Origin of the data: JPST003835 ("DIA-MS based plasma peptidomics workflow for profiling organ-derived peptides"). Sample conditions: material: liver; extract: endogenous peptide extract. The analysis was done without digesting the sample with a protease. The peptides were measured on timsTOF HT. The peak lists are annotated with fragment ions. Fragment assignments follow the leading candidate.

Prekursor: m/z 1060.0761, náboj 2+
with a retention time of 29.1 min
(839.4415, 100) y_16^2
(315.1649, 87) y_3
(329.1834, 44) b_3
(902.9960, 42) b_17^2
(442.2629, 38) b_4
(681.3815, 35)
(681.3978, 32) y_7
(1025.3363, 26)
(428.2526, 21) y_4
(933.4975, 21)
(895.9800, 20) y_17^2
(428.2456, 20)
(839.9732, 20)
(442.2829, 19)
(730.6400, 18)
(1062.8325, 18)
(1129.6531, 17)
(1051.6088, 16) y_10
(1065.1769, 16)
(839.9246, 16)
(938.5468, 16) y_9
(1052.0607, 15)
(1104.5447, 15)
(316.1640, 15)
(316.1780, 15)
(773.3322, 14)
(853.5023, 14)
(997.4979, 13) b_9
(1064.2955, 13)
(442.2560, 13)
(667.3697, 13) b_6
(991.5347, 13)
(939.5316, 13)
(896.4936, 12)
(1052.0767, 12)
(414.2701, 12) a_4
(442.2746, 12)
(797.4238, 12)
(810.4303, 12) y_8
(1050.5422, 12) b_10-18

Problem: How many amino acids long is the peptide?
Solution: The peptide has 20 residues.

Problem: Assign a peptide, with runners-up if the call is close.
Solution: ISQIPQENSAIKEPGVLPAQ
Match probability: 99%

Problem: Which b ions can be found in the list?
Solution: b3, b4, b6, b9 and b17.

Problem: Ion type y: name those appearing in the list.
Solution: y3, y4, y7, y8, y9, y10, y16 and y17.

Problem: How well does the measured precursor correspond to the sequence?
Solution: theoretical_mz=1060.0733; error=+2.6 ppm.

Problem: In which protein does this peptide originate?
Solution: 1-acyl-sn-glycerol-3-phosphate acyltransferase beta (Agpat2, Q8K3K7), residues 259 to 278.